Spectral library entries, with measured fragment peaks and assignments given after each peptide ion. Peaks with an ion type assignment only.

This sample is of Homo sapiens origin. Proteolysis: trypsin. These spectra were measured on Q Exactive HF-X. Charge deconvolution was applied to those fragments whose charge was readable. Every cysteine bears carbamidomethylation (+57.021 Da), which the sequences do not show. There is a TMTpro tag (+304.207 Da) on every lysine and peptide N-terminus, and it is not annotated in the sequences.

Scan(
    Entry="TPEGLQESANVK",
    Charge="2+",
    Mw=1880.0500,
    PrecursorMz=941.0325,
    x=[227.10, 284.12, 305.21, 378.27, 397.21, 406.26, 451.32, 525.27, 550.39, 604.36, 632.36, 654.31, 664.43, 689.38, 735.47, 774.47, 802.47, 822.50, 930.52, 933.53, 951.55, 1041.55, 1059.57, 1062.58, 1079.60, 1146.60, 1192.69, 1217.63, 1249.71, 1303.68, 1331.68, 1430.75, 1458.78, 1475.81, 1881.06],
    rel_int=[43, 82, 239, 210, 51, 1000, 635, 78, 198, 48, 175, 81, 233, 126, 168, 84, 172, 256, 117, 42, 152, 52, 131, 63, 106, 81, 40, 56, 116, 63, 159, 95, 53, 446, 450],
    ion=["int PE", "int PEG", "intact tag", "a1", "int PEGL", "b1", "y1", "int PEGLQ", "y2", "a3", "b3", "int PEGLQE", "y3", "b4", "y4", "a5", "b5", "y5", "b6", "y6-H2O", "y6", "b7-H2O", "b7", "y7-NH3", "y7", "b8", "y8", "b9", "y9", "a10", "b10", "b11", "y11-NH3", "y11", "precursor"]
)
Reliability: 99%

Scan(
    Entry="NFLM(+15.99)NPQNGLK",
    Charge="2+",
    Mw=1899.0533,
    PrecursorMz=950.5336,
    x=[120.08, 226.12, 305.21, 340.16, 391.26, 419.26, 451.32, 538.33, 564.41, 566.33, 621.43, 651.42, 679.41, 735.47, 762.45, 826.45, 876.49, 940.49, 943.56, 960.58, 1057.60, 1074.62, 1157.66, 1215.64],
    rel_int=[132, 71, 398, 49, 90, 461, 837, 317, 126, 493, 386, 220, 554, 297, 226, 177, 600, 299, 131, 1000, 75, 214, 148, 58],
    ion=["Imm-F", "int PQ", "intact tag", "int NPQ", "a1", "b1", "y1", "a2", "y2", "b2", "y3", "a3", "b3", "y4", "b4-CH4SO", "b4", "b5-CH4SO", "b5", "y6-NH3", "y6", "y7-NH3", "y7", "y8-CH4SO", "b8-CH4SO"]
)
Reliability: 99%

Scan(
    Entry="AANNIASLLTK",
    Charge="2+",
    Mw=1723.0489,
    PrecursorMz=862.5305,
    x=[305.21, 348.26, 376.25, 447.29, 451.32, 552.37, 561.33, 647.38, 665.45, 675.38, 760.47, 778.54, 788.46, 859.50, 865.57, 928.52, 936.61, 946.53, 1041.60, 1049.69, 1059.61, 1163.73, 1172.70, 1273.75, 1277.77],
    rel_int=[825, 357, 820, 366, 1000, 798, 325, 141, 564, 915, 303, 209, 797, 723, 493, 255, 513, 549, 340, 129, 324, 83, 351, 125, 86],
    ion=["intact tag", "a1", "b1", "b2", "y1", "y2", "b3", "a4", "y3", "b4", "a5", "y4", "b5", "b6", "y5", "b7-H2O", "y6", "b7", "b8-H2O", "y7", "b8", "y8", "b9", "b10", "y9"]
)
Reliability: 99%

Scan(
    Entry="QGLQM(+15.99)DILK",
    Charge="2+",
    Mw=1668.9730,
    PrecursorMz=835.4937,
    x=[305.21, 405.28, 433.27, 451.32, 564.40, 677.49, 792.52, 850.48, 860.46, 878.47, 976.47, 993.50, 1078.59, 1106.58, 1219.67, 1669.97],
    rel_int=[353, 44, 270, 1000, 250, 346, 170, 55, 36, 125, 45, 783, 77, 387, 217, 535],
    ion=["intact tag", "a1", "b1", "y1", "y2", "y3", "y4", "a5", "b5-H2O", "b5", "b6-NH3", "b6", "a7", "b7", "b8", "precursor"]
)
Reliability: 99%